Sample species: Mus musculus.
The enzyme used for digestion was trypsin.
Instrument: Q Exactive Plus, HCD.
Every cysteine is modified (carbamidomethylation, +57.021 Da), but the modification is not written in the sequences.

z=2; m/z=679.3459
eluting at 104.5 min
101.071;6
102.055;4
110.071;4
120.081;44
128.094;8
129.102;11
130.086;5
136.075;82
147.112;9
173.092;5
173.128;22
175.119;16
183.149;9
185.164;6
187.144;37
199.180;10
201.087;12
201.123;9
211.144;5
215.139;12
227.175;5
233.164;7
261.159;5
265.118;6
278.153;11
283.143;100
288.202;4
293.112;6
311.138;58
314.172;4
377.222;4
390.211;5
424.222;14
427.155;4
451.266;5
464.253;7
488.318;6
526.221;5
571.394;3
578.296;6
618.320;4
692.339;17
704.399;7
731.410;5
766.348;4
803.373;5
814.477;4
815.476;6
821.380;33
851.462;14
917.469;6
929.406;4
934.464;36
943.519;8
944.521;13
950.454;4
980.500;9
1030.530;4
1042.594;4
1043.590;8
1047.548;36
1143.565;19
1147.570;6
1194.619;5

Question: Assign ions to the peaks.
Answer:
| m/z | ion |
|---|---|
| 147.112 | y1 |
| 278.153 | y2 |
| 377.222 | y3 |
| 464.253 | y4 |
| 578.296 | y5 |
| 692.339 | y6 |
| 821.380 | y7 |
| 934.464 | y8 |
| 1047.548 | y9 |
| 1194.619 | y10 |
| 311.138 | b2 |
| 424.222 | b3 |
| 129.102 | y1-H2O |
| 130.086 | y1-NH3 |
| 803.373 | y7-H2O |
| 1030.530 | y9-NH3 |
| 283.143 | a2 |
| 199.180 | int(LL-CO) |
| 227.175 | int(LL) |
| 233.164 | int(FL-CO) |
| 261.159 | int(FL) |
| 102.055 | imm E |
| 120.081 | imm F |
| 136.075 | imm Y |

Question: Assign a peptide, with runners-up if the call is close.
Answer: YFLLENNSVMK
Est. probability: 0.99

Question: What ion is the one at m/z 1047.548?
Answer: The peak at m/z 1047.548 belongs to y9, i.e. the last 9 residues (LLENNSVMK), charge 1+.

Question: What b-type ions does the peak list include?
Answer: b2 and b3.

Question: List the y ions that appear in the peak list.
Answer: y1, y2, y3, y4, y5, y6, y7, y8, y9 and y10.

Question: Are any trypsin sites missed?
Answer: No site was missed.